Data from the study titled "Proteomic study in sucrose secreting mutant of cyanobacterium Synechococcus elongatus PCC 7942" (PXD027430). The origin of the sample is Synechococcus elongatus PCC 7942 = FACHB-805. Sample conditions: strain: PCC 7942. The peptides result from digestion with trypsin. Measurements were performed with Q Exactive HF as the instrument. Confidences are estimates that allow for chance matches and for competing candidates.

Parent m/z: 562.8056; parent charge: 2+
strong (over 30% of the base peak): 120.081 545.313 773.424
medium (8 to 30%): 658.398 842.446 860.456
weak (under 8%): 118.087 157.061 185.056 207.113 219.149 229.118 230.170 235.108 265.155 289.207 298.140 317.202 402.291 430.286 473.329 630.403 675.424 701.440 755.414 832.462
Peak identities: y1 (118.087) | y2 (265.155) | b1 (317.202) | b2 (430.286) | b3 (545.313) | b4 (658.398) | b5 (773.424) | b6 (860.456) | b5-H2O (755.414) | b6-H2O (842.446) | a1 (289.207) | a2 (402.291) | a4 (630.403) | a6 (832.462) | SF-CO internal (207.113) | LD internal (229.118) | SF internal (235.108) | immonium F (120.081) | tag ion (230.170)
Sequences that fit:
#1 (tmt)-SLDLDSFV	secure
Monoisotopic mass: 1123.5964 Da | Error: +0.2 ppm | Protein: Uncharacterized protein (Synpcc7942_0114, Q31S23) | Protein positions: 116-123 | Taxon: Synechococcus elongatus | Order not fixed by the main ion series: none